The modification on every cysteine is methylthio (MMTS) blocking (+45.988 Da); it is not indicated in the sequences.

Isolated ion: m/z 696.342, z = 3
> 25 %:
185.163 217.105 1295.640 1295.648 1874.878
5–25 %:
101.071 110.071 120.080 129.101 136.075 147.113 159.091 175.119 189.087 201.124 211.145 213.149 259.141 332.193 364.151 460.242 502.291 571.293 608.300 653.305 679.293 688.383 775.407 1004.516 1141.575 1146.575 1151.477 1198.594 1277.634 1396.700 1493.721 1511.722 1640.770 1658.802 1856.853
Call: VISEFDTPGHTQSWGLGQK (confidence 99%)
Molecular formula: C93H139N25O30
Measured neutral mass: 2086.004 Da
Order not fixed by the main ion series: V1-I2, S3-E4, T11-Q12, G15-L16, G17-Q18
Marked peaks: a2 (185.163); y12 (1295.648); y17 (1874.878); y13 (1396.700); y1-18 (129.101); imm(W) (159.091); y15 (1658.802); y9 (1004.516); imm(H) (110.071); y17-18 (1856.853); y12-18 (1277.634); y7 (775.407); imm(F) (120.080); y14 (1511.722); y3 (332.193); imm(Q) (101.071); y1 (147.113); y14-18 (1493.721); y10(2+) (571.293); y11 (1198.594); y10 (1141.575); y5 (502.291); y6 (688.383); y15-18 (1640.770); int(IS) (201.124); int(SEF) (364.151)

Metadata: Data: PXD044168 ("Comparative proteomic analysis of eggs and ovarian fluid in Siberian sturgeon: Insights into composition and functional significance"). The origin of the sample is Acipenser baerii. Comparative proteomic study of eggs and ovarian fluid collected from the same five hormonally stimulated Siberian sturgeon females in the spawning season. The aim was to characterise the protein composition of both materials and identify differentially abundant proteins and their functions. Protease for the digest: trypsin. MS used: Orbitrap Exploris 480.